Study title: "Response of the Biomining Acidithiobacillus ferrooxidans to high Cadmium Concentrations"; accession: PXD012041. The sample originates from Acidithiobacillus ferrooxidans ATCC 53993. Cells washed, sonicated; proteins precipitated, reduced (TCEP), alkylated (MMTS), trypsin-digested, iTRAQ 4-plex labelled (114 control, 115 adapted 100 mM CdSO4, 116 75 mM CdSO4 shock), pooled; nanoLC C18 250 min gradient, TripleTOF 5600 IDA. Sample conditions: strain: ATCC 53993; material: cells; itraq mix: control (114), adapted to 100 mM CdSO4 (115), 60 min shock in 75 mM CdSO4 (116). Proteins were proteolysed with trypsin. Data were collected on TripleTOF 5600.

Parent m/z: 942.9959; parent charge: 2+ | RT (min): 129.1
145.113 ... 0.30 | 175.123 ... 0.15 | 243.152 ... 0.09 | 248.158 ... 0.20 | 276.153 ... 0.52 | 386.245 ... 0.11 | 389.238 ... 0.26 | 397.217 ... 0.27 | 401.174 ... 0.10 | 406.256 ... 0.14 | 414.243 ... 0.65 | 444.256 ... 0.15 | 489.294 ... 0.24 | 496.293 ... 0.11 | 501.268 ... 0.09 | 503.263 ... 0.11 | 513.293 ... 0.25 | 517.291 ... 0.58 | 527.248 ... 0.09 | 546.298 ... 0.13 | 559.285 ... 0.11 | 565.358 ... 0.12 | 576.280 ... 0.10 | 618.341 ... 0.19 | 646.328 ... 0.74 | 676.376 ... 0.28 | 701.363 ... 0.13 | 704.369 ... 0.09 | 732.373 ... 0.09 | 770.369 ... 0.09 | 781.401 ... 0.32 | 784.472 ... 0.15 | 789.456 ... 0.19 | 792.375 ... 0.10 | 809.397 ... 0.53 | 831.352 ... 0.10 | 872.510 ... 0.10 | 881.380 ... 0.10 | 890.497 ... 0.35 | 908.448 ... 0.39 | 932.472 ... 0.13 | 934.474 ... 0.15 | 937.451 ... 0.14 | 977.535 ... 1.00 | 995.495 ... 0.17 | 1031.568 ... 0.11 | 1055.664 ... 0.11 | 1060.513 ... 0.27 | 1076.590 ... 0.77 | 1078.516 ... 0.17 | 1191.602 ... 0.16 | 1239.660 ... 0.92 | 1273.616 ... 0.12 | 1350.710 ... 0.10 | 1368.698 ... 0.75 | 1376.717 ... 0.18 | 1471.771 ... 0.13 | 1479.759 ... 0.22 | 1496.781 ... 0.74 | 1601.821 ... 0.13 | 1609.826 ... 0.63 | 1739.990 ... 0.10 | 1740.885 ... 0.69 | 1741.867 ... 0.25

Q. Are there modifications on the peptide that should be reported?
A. Yes. Modification entry: an iTRAQ 4-plex tag on the N-terminus.

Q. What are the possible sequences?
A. [iTRAQ4plex]-MLQEYVSTLYVPAAR 99%

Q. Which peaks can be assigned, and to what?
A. a1 248.158, b1 276.153, b2 389.238, y4-NH3 397.217, y4 414.243, a3 489.294, y5-NH3 496.293, b3 517.291, b4 646.328, y6 676.376, a5 781.401, y7 789.456, b5-NH3 792.375, b5 809.397, y8-H2O 872.510, y8 890.497, b6 908.448, precursor-NH3++ 934.474, y9 977.535, b7 995.495, y10 1076.590, b8-H2O 1078.516, b9-H2O 1191.602, y11 1239.660, y12-H2O 1350.710, y12 1368.698, b11 1471.771, y13-NH3 1479.759, y13 1496.781, y14 1609.826